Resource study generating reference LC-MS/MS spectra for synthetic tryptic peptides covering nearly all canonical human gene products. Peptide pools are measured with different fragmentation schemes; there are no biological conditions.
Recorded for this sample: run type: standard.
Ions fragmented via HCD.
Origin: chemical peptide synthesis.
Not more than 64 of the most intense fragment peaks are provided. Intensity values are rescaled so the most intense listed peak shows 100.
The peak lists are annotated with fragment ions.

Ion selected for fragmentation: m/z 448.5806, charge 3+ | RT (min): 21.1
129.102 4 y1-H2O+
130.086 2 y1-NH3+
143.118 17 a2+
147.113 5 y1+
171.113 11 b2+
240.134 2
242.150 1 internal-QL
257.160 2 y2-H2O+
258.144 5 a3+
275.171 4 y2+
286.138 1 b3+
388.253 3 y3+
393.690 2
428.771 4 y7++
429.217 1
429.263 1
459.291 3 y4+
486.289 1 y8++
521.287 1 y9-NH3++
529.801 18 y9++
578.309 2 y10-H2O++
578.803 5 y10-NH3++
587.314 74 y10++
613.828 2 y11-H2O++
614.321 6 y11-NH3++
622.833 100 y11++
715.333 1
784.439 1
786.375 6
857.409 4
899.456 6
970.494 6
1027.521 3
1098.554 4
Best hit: VADSDRQLALQK
Confidence: 0.99
Molecular formula: C56H98N18O20; Monoisotopic mass: 1342.7205 Da; Precursor error: -0.4 ppm; Intensity explained: 88%